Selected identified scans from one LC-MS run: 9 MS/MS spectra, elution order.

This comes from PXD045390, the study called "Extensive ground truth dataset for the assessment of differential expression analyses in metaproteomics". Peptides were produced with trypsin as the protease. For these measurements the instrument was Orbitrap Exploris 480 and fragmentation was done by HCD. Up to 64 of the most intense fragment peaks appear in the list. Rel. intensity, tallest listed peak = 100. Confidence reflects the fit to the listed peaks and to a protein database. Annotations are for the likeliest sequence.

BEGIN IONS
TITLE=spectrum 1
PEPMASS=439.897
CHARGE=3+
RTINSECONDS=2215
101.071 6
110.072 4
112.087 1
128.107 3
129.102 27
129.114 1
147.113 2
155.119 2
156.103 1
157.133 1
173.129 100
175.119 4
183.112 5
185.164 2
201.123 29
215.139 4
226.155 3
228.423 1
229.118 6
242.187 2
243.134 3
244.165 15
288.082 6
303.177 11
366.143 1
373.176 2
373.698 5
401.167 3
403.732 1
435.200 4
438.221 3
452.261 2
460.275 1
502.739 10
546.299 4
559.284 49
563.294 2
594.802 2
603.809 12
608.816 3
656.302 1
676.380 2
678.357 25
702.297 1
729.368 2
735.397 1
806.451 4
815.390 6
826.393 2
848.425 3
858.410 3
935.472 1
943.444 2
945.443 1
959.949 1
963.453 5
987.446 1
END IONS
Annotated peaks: 175.119 [y1 +R]; 303.177 [y2 +Q]; 373.698 [y6^2]; 438.221 [y7^2 +E]; 502.739 [y8^2 +E]; 559.284 [y9^2 +L]; 608.816 [y10^2 +V]; 201.123 [b2 +TV]; 729.368 [y6-NH3]; 858.410 [y7-NH3]; 987.446 [y8-NH3]; 183.112 [b2-H2O]; 173.129 [a2]; 215.139 [int. LE-CO]; 243.134 [int. LE]; 101.071 [immonium Q]; 112.087 [immonium R-NH3]; 129.114 [immonium R]
Matches:
#1 TVLEESRAEQR [0.99]
Probable second peptide in the scan: LDGDIKPEAHPK (3+), giving 147.113 [y1]; 229.118 [b2]; 244.165 [y2]; 401.167 [b4]; 452.261 [y4]; 678.357 [y6]; 806.451 [y7]

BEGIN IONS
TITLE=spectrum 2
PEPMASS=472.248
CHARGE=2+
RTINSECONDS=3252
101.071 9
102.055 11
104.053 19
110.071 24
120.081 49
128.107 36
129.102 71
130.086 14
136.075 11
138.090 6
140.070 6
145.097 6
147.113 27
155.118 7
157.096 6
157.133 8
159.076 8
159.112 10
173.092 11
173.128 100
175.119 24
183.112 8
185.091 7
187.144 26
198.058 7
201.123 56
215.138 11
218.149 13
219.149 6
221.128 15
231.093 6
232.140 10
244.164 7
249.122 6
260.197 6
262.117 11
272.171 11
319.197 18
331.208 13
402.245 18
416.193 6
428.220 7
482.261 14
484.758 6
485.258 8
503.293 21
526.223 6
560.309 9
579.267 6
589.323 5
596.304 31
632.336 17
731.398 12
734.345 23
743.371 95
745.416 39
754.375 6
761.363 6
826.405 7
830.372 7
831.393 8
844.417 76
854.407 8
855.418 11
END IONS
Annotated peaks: 147.113 [y1 +K]; 218.149 [y2 +A]; 319.197 [y3 +T]; 482.261 [y4 +Y]; 596.304 [y5 +N]; 743.371 [y6 +F]; 844.417 [y7 +T]; 201.123 [b2 +VT]; 129.102 [y1-H2O]; 130.086 [y1-NH3]; 826.405 [y7-H2O]; 183.112 [b2-H2O]; 173.128 [a2]; 145.097 [int. TA-CO]; 173.092 [int. TA]; 221.128 [int. TF-CO]; 249.122 [int. TF]; 262.117 [int. FN]; 120.081 [immonium F]; 136.075 [immonium Y]
Matches:
#1 VTFNYTAK [0.99]

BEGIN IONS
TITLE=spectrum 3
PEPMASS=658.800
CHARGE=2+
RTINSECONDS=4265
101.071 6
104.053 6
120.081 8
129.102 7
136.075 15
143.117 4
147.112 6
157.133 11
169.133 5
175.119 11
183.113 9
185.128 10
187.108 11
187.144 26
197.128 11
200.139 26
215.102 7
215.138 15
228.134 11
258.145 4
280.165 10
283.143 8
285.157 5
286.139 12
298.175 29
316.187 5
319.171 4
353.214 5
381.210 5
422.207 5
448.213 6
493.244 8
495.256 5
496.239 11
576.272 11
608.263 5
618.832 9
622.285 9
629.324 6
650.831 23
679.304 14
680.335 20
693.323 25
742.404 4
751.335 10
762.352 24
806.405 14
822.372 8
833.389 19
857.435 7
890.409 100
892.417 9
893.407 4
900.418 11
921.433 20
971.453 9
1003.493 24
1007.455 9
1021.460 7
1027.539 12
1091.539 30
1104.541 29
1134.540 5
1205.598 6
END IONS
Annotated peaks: 175.119 [y1 +R]; 680.335 [y6]; 422.207 [y7^2 +Y]; 900.418 [y8 +G]; 971.453 [y9 +A]; 215.102 [b2 +DV]; 187.108 [a2]; 104.053 [immonium M]; 136.075 [immonium Y]
Matches:
#1 DVMAGYPGSTYR [0.90]
Probable second peptide in the scan: YFNAAGADFEGR (2+), giving 751.335 [y7]; 822.372 [y8]; 893.407 [y9]; 1007.455 [y10]

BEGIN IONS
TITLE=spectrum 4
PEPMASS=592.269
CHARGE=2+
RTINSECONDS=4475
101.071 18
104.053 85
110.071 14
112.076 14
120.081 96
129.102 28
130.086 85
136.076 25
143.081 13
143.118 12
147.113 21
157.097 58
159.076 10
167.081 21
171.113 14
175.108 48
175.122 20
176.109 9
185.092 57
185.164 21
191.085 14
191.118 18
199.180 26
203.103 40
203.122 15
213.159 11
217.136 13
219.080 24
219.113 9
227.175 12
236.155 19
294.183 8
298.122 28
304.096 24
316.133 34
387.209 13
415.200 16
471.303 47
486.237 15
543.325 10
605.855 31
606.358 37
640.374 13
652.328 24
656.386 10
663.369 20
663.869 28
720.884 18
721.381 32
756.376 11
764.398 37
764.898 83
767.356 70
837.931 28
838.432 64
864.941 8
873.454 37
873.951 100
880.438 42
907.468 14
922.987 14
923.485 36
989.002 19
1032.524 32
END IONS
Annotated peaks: 147.113 [y1 +K]; 294.183 [y2 +F]; 652.328 [y6]; 767.356 [y7 +D]; 880.438 [y8 +L]; 304.096 [b3 +GDM]; 129.102 [y1-H2O]; 130.086 [y1-NH3]; 104.053 [immonium M]; 120.081 [immonium F]
Matches:
#1 GDMLDGETAFK [0.99]

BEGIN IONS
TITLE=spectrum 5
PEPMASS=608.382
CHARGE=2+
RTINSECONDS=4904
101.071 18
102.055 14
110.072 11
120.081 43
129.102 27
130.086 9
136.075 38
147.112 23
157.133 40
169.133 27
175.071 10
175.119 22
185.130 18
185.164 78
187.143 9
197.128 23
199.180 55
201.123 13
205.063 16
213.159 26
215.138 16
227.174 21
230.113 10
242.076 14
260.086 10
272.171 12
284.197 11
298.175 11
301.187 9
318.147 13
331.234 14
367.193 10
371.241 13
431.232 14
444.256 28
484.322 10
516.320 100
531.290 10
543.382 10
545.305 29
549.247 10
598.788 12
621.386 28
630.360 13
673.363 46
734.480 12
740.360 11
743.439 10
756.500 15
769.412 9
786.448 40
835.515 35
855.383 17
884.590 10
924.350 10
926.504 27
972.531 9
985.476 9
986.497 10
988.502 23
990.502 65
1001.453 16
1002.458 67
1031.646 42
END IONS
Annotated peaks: 175.119 [y1 +R]; 371.241 [y3 +PV]; 484.322 [y4 +I]; 621.386 [y5 +H]; 734.480 [y6 +I]; 835.515 [y7 +T]; 1031.646 [y9 +PV]; 516.320 [y9^2]; 185.130 [b2 +AI]; 157.133 [a2]; 298.175 [int. PVT]; 110.072 [immonium H]
Matches:
#1 AIPVTIHIPVR [0.99]
Probable second peptide in the scan: LLGM[Oxidation]IQTPATR (2+), giving 227.174 [b2]; 284.197 [b3]; 431.232 [b4]; 444.256 [y4]; 545.305 [y5]; 673.363 [y6]; 786.448 [y7]; 990.502 [y9]

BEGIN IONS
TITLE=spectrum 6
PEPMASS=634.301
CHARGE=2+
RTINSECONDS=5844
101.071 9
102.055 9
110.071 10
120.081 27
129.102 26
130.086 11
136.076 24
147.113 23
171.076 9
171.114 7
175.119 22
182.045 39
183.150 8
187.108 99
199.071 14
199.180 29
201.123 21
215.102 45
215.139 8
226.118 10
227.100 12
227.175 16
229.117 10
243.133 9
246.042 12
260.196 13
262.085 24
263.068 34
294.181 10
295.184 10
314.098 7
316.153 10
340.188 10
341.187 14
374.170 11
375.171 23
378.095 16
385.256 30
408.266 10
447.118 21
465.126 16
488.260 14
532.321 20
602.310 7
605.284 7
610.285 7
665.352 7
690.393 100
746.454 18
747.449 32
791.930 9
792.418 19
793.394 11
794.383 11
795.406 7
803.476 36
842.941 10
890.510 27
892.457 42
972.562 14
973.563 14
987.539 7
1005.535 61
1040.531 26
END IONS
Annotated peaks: 175.119 [y1 +R]; 385.256 [y3 +PL]; 532.321 [y4 +F]; 690.393 [y6 +GT]; 803.476 [y7 +L]; 890.510 [y8 +S]; 1005.535 [y9 +D]; 263.068 [b2 +DM[Oxidation]]; 378.095 [b3 +D]; 465.126 [b4 +S]; 987.539 [y9-H2O]; 199.071 [b2-CH4SO]; 314.098 [b3-CH4SO]; 447.118 [b4-H2O]; 120.081 [immonium F]
Matches:
#1 DM[Oxidation]DSLGTFPLR [0.99]

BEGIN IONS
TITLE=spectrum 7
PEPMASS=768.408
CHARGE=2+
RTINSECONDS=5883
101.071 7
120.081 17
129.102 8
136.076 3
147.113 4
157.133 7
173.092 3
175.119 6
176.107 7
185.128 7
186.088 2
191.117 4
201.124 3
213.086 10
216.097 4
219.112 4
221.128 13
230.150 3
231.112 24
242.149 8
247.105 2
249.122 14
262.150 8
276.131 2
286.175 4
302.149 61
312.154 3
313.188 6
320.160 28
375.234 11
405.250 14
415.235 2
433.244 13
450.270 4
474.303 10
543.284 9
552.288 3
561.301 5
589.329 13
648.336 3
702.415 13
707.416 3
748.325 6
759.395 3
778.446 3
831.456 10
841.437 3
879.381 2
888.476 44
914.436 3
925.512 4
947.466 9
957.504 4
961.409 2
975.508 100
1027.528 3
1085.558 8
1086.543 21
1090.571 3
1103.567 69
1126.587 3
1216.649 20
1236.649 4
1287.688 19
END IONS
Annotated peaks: 175.119 [y1 +R]; 262.150 [y2 +S]; 375.234 [y3 +L]; 474.303 [y4 +V]; 589.329 [y5 +D]; 702.415 [y6 +I]; 831.456 [y7 +E]; 888.476 [y8 +G]; 975.508 [y9 +S]; 1103.567 [y10 +Q]; 552.288 [y10^2]; 1216.649 [y11 +L]; 1287.688 [y12 +A]; 249.122 [b2 +FT]; 320.160 [b3 +A]; 433.244 [b4 +L]; 561.301 [b5 +Q]; 648.336 [b6 +S]; 957.504 [y9-H2O]; 1085.558 [y10-H2O]; 1086.543 [y10-NH3]; 231.112 [b2-H2O]; 302.149 [b3-H2O]; 415.235 [b4-H2O]; 221.128 [a2]; 405.250 [a4]; 759.395 [p-H2O^2]; 157.133 [int. AL-CO]; 173.092 [int. TA]; 185.128 [int. AL]; 201.124 [int. LS]; 216.097 [int. QS]; 242.149 [int. LQ]; 286.175 [int. TAL]; 313.188 [int. ALQ]; 101.071 [immonium Q]; 120.081 [immonium F]
Matches:
#1 FTALQSGEIDVLSR [0.99]

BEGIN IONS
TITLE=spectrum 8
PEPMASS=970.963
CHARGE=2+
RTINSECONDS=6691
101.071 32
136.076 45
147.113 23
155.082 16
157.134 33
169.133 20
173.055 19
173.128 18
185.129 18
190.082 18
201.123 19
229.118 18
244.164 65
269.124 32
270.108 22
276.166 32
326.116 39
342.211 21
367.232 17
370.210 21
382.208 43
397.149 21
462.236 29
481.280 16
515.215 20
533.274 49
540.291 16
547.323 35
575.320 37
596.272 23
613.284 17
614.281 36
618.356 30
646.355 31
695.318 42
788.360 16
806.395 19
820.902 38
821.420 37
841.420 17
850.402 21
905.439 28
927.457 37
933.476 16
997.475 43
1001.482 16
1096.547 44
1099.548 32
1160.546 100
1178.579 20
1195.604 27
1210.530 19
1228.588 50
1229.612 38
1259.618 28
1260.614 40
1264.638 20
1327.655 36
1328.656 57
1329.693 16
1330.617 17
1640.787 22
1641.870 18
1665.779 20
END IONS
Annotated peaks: 850.402 [y7]; 997.475 [y8 +F]; 1160.546 [y9 +Y]; 1259.618 [y10 +V]; 1640.787 [y14]; 820.902 [y14^2]; 173.055 [b2 +DG]; 933.476 [y8-CH4SO]; 1195.604 [y10-CH4SO]; 101.071 [immonium Q]; 136.076 [immonium Y]; 1260.614 [y10 iso1]
Matches:
#1 DGQPGNLVYFM[Oxidation]TIENAR [0.90]

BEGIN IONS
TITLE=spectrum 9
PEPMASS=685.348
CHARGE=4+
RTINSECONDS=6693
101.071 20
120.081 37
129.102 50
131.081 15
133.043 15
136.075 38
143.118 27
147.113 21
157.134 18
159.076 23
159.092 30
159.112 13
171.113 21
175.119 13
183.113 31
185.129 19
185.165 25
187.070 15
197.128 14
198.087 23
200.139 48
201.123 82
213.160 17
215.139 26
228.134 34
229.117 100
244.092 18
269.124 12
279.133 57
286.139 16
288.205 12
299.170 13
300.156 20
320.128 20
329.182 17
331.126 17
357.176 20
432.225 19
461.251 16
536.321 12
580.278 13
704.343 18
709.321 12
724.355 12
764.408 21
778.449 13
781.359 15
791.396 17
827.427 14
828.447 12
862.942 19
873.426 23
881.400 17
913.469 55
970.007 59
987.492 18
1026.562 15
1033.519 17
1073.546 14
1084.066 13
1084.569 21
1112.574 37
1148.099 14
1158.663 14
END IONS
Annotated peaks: 147.113 [y1 +K]; 536.321 [y4 +FNK]; 778.449 [y6 +EL]; 862.942 [y14^2]; 970.007 [y16^2 +IT]; 1026.562 [y17^2 +I]; 1084.066 [y18^2 +D]; 1112.574 [y19^2 +G]; 1148.099 [y20^2 +A]; 229.117 [b2 +LD]; 300.156 [b3 +A]; 357.176 [b4 +G]; 913.469 [b10]; 129.102 [y1-H2O]; 201.123 [a2]; 329.182 [a4]; 244.092 [int. DAG]; 286.139 [int. GDI]; 331.126 [int. DAGS]; 120.081 [immonium F]; 133.043 [immonium C(cam)]; 1084.569 [y18^2 iso1]
Matches:
#1 LDAGSAGDIITC[Carbamidomethyl]RPFDASLELFNKK [0.99]